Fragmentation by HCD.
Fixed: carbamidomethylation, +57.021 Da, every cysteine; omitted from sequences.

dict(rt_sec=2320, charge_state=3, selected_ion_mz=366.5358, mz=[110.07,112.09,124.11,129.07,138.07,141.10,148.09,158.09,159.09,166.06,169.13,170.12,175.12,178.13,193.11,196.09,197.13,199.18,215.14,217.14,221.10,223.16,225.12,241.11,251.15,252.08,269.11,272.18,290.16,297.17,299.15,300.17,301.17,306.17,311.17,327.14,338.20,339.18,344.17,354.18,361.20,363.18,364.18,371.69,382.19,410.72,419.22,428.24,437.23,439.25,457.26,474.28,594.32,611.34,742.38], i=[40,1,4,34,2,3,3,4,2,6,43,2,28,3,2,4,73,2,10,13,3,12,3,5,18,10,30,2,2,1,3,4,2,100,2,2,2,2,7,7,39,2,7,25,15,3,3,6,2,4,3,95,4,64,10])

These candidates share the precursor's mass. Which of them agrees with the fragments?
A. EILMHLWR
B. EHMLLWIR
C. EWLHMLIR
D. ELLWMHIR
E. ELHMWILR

A, sequence EILMHLWR.

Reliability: 99%
Fragment assignments:
- 110.07: imm H
- 112.09: imm R-NH3
- 158.09: y(1)-NH3
- 159.09: imm W
- 175.12: y(1)
- 215.14: a(2)
- 223.16: int(HL-CO)
- 225.12: b(2)-H2O
- 241.11: int(MH-CO)
- 251.15: int(HL)
- 269.11: int(MH)
- 272.18: int(LW-CO)
- 300.17: int(LW)
- 306.17: y(4)^2
- 344.17: y(2)-NH3
- 361.20: y(2)
- 363.18: y(5)-NH3^2
- 371.69: y(5)^2
- 382.19: int(LMH)
- 428.24: y(6)^2
- 437.23: int(HLW)
- 457.26: y(3)-NH3
- 474.28: y(3)
- 594.32: y(4)-NH3
- 611.34: y(4)
- 742.38: y(5)